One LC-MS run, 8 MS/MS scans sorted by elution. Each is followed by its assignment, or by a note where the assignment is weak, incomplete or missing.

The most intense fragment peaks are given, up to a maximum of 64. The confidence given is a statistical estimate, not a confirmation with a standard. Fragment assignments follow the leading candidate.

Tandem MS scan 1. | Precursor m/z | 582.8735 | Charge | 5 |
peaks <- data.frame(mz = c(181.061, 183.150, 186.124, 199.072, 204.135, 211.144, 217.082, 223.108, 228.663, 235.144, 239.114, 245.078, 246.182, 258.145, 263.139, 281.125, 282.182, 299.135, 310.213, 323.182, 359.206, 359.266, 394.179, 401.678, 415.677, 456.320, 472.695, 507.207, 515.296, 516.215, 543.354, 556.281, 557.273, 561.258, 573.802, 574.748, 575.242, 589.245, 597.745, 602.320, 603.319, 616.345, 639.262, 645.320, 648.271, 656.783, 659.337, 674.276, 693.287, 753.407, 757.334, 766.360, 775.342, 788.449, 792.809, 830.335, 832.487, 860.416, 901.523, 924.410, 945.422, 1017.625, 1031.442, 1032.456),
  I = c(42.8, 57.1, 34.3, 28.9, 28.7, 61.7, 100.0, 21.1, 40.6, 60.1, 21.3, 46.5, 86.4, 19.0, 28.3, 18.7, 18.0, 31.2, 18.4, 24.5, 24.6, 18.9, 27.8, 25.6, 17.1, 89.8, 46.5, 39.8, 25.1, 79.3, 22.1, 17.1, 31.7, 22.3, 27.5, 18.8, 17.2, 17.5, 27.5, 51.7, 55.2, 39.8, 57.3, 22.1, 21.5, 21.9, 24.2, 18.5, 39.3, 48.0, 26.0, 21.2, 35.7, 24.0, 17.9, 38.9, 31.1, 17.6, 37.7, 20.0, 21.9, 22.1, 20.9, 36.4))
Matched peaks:
y_2 246.182
y_3 359.266
y_4 456.320
y_4^2 228.663
y_5 543.354
y_8 832.487
b_2 245.078
b_5 693.287
b_6^2 415.677
b_7^2 472.695
b_8^2 516.215
b_9^2 597.745
b_10^2 648.271
b_12^2 792.809
b_8-H2O^2 507.207
b_10-H2O^2 639.262
a_2 217.082
int(PIV) 310.213
Rank 1: DEYERHNSYTC[+57.0215]EATHK[+57.0215]TSTSPIVK
Confidence in the match: 0.50
Other contenders: DEYERHNSYTC[+57.0215]EATH[+57.0215]KTSTSPIVK (prob. 0.20)
Observed mass: 2909.331 Da

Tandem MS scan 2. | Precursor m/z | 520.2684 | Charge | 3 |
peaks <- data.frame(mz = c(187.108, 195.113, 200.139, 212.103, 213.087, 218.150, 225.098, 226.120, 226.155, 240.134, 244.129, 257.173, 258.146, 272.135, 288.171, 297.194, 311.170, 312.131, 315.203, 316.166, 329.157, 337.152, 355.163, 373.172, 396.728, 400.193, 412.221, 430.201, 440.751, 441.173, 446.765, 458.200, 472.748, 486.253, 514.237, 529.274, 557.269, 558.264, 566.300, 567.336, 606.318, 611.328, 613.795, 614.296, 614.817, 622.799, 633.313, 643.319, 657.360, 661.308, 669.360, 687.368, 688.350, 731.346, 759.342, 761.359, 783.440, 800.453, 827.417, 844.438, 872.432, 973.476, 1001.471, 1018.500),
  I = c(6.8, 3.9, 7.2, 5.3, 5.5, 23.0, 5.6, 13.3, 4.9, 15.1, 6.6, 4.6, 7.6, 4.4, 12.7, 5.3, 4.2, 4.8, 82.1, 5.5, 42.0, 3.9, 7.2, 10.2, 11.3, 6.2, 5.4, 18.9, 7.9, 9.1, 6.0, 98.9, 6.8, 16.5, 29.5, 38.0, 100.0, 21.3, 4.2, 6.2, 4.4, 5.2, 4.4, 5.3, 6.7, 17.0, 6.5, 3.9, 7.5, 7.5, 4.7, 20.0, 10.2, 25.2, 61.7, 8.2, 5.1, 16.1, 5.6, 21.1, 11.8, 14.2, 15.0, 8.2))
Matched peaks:
y_2 218.150
y_3 315.203
y_6 687.368
y_7 800.453
b_3 329.157
b_4 458.200
b_5 557.269
b_6 759.342
b_7 872.432
b_8 1001.471
b_10^2 622.799
y_2-H2O 200.139
y_3-H2O 297.194
y_4-H2O 412.221
y_6-H2O 669.360
b_3-NH3 312.131
b_4-NH3 441.173
b_10-H2O^2 613.795
a_5 529.274
a_6 731.346
a_7 844.438
a_8 973.476
int(DP) 213.087
int(EK-H2O) 240.134
int(KD) 244.129
int(EK) 258.146
int(W[+15.9949]I-CO) 288.171
int(W[+15.9949]I) 316.166
int(EKD-H2O) 355.163
int(EKD) 373.172
int(IEKD) 486.253
b_10-H2O^2+i 614.296
Rank 1: RGDEVW[+15.9949]IEKDPAK
Confidence in the match: 0.90
Chemical formula: C68H107N19O23 | Cleavages seen: 8 of 12 | Observed mass: 1557.783 Da

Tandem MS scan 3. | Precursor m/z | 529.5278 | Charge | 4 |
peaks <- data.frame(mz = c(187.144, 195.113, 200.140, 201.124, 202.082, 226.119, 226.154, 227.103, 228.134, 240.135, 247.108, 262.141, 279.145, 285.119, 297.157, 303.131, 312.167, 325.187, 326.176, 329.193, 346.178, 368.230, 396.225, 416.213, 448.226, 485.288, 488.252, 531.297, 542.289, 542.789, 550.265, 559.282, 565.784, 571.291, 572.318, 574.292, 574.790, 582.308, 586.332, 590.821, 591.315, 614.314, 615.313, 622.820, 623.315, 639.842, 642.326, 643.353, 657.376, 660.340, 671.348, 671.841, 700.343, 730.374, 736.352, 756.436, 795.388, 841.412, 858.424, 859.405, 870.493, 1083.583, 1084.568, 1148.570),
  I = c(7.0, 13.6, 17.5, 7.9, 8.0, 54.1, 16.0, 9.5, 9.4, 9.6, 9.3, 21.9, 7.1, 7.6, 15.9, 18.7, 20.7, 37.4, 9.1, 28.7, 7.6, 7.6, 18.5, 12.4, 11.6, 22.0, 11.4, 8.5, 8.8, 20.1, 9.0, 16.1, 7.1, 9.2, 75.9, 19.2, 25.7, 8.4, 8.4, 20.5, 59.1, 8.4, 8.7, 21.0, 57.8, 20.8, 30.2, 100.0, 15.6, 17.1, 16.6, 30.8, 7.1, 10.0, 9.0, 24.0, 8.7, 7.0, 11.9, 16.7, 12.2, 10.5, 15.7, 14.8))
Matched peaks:
y_2 262.141
y_9 1148.570
y_9^2 574.790
y_10^2 623.315
y_11^2 671.841
y_11^3 448.226
b_3 297.157
b_4 396.225
b_5 559.282
b_6 660.340
y_6-CH4SO 730.374
y_9-CH4SO 1084.568
y_9-CH4SO^2 542.789
y_9-H2O^2 565.784
y_10-CH4SO^2 591.315
y_10-H2O^2 614.314
y_11-CH4SO^2 639.842
b_3-H2O 279.145
b_6-H2O 642.326
a_4 368.230
a_5 531.297
int(PQV) 325.187
int(PQVY) 488.252
Rank 1: APQVYTIPPPKEQM[+15.9949]AK[+58.0055]DK
Confidence in the match: 0.35
Other contenders: APQVYTIPPPK[+58.0055]EQM[+15.9949]AKDK (prob. 0.35)
Observed mass: 2114.082 Da

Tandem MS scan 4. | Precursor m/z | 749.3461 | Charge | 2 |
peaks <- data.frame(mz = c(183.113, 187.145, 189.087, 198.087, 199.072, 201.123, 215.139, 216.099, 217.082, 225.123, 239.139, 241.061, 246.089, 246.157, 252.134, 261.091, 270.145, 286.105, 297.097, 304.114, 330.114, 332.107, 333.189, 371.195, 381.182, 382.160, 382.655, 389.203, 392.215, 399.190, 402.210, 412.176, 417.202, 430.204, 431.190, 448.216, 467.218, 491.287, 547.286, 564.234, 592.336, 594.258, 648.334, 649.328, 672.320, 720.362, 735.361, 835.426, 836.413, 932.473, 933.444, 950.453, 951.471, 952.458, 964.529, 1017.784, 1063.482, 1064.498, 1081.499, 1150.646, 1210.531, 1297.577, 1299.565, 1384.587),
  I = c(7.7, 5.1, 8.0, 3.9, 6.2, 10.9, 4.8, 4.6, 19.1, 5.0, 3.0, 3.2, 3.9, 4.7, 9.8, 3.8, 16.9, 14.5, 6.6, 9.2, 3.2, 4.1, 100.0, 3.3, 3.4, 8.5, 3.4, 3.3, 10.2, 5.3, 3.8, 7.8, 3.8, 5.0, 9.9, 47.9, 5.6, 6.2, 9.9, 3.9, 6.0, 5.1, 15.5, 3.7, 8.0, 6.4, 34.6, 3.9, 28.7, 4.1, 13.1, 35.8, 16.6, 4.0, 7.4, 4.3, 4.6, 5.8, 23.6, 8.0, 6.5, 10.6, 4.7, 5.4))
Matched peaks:
y_2 246.157
y_3 333.189
y_4 448.216
y_5 547.286
y_6 648.334
y_7 735.361
y_8 836.413
y_9 950.453
y_10 1081.499
y_11 1210.531
y_12 1297.577
y_13 1384.587
b_2 201.123
b_4 417.202
y_4-H2O 430.204
y_4-NH3 431.190
y_9-NH3 933.444
y_9-NH3^2 467.218
y_10-H2O 1063.482
b_2-H2O 183.113
b_3-H2O 270.145
b_4-H2O 399.190
a_4 389.203
int(TS) 189.087
int(NT-H2O) 198.087
int(SE-H2O) 199.072
int(NT) 216.099
int(SE) 217.082
int(MN) 246.089
int(EM) 261.091
int(SSE-H2O) 286.105
int(SSE) 304.114
Rank 1: LSSEMNTSTVN[+0.9840]SAR
Confidence in the match: 0.99
Chemical formula: C58H100N18O26S | Cleavages seen: 12 of 13 | From protein: Lamin-B1 (LMNB1, P20700) | Observed mass: 1496.678 Da

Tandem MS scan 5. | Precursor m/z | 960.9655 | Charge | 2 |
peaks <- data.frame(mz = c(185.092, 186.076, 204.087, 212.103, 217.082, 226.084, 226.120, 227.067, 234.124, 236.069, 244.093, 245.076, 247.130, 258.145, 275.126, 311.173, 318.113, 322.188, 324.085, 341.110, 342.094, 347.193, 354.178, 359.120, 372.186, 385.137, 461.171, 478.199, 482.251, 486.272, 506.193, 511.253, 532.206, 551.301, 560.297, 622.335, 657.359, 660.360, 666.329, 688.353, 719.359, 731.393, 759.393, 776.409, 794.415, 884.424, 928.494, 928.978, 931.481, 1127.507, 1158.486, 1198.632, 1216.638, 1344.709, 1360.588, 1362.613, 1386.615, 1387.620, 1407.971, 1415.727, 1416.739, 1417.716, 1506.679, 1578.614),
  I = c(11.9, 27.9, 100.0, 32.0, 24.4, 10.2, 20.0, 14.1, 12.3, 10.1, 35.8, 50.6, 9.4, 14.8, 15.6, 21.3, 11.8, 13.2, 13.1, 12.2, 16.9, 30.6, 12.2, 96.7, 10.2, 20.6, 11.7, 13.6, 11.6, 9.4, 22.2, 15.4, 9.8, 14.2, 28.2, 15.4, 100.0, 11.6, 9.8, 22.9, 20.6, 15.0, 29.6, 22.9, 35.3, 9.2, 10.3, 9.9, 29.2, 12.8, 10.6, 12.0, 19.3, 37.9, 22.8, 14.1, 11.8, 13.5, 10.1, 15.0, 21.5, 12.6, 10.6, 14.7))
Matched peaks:
y_3 347.193
y_5 560.297
y_6 657.359
y_7 794.415
y_8 931.481
y_11 1216.638
y_13 1344.709
y_14 1415.727
b_2 244.093
b_3 359.120
b_4 506.193
b_11 1127.507
y_2-H2O 258.145
y_7-H2O 776.409
y_11-H2O 1198.632
b_2-H2O 226.084
b_2-NH3 227.067
b_3-H2O 341.110
b_3-NH3 342.094
int(PN) 212.103
int(HH-CO) 247.130
int(HH) 275.126
int(PNV) 311.173
int(AIH) 322.188
int(PNVAE) 511.253
y_14+i 1416.739
Rank 1: DQN[+0.9840]FAGATAIHHPNVAEK
Confidence in the match: 0.95
Chemical formula: C83H125N25O28 | Cleavages seen: 10 of 17 | From protein: Lysyl endopeptidase (Q7M135) | Observed mass: 1919.916 Da

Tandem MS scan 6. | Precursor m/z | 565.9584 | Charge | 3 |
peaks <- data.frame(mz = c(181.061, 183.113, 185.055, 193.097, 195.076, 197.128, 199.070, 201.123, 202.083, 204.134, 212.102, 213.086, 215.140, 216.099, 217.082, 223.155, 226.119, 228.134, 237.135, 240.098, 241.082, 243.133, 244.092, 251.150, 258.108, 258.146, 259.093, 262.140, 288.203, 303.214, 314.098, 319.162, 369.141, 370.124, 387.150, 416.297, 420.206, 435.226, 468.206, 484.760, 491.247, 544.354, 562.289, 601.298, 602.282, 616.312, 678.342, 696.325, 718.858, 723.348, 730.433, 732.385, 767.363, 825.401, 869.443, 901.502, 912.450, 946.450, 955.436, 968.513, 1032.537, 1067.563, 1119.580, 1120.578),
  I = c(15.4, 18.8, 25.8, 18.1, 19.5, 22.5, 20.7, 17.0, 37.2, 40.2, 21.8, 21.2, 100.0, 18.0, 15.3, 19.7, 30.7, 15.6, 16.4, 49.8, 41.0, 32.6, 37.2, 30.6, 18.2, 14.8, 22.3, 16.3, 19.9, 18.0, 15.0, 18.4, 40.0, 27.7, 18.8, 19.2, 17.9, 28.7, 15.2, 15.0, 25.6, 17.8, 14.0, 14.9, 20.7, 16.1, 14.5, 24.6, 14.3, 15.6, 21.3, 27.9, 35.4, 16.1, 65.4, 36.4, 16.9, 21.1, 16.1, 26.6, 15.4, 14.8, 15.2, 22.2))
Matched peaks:
y_1 204.134
y_2 319.162
y_3 420.206
y_4 491.247
y_6 732.385
y_7 869.443
y_7^2 435.226
y_8 968.513
y_8^2 484.760
b_2 243.133
y_5-H2O 601.298
y_5-NH3 602.282
y_12-NH3^2 718.858
b_8-H2O 946.450
a_2 215.140
int(EQE-H2O) 369.141
int(EQE) 387.150
Rank 1: LEQEEVVHLQATDK[+57.0215]
Confidence in the match: 0.50
Other contenders: LEQEEVVHLQATD[+57.0215]K (prob. 0.25)
Observed mass: 1694.853 Da

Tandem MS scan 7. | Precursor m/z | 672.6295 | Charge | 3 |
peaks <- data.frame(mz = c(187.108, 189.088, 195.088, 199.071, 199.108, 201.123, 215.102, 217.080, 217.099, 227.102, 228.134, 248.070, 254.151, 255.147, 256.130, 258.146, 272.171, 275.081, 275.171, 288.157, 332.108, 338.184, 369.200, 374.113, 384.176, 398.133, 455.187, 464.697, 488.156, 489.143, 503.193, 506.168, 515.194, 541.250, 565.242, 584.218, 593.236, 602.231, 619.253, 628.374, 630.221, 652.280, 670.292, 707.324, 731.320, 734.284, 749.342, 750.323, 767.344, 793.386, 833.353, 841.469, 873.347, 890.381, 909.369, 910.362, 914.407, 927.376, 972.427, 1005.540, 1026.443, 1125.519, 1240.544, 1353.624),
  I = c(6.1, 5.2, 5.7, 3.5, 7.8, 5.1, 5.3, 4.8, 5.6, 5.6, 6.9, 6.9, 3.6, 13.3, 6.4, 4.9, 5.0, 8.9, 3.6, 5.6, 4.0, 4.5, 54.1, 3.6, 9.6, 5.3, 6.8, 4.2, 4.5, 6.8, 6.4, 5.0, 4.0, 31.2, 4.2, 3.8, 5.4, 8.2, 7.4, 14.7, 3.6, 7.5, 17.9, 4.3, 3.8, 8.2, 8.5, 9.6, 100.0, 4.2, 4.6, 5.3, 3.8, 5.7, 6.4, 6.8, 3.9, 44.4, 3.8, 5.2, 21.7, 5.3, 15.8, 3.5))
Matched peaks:
y_3 369.200
y_5 541.250
y_6 670.292
y_7 767.344
y_7^2 384.176
y_8 927.376
y_9 1026.443
y_10 1125.519
y_11 1240.544
y_12 1353.624
y_6-H2O 652.280
y_7-H2O 749.342
y_7-NH3 750.323
y_8-H2O 909.369
y_8-H2O^2 455.187
b_9-NH3 873.347
int(VS) 187.108
int(GH) 195.088
int(PE-CO) 199.108
int(DV) 215.102
int(PE) 227.102
int(NI) 228.134
int(SC[+57.0215]) 248.070
int(C[+57.0215]N) 275.081
int(C[+57.0215]NID) 503.193
int(PEGN[+0.9840]GH) 593.236
Rank 1: GVSGSC[+57.0215]NIDVVC[+57.0215]PEGN[+0.9840]GHR selected as M+1
Confidence in the match: 0.90
Chemical formula: C79H127N27O31S2 | Cleavages seen: 9 of 18 | From protein: Lysyl endopeptidase (Q7M135) | Observed mass: 2014.867 Da (M+1 peak)

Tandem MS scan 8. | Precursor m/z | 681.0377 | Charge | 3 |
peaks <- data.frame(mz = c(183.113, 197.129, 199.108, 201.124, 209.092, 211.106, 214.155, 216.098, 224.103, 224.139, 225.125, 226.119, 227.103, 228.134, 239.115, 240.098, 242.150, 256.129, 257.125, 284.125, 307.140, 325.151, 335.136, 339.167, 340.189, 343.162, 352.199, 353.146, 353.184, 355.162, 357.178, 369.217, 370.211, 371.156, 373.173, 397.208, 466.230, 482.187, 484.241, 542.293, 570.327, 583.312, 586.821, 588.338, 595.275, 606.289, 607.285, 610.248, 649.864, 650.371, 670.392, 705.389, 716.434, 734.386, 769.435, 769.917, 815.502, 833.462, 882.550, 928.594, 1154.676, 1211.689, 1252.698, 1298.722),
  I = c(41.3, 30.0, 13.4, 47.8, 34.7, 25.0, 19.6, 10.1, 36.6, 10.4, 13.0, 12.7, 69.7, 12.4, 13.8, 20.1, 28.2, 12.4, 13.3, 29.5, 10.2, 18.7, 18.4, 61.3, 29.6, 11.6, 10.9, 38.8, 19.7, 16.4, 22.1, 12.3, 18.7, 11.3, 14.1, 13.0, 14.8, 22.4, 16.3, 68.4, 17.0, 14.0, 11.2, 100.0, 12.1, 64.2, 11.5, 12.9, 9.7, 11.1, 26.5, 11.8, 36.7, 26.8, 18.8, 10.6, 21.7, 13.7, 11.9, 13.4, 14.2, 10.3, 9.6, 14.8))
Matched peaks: no assignments
Rank 1: not identified
Observed mass: 2040.091 Da

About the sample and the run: Cleavage enzyme: trypsin. Measured on Q Exactive (HCD).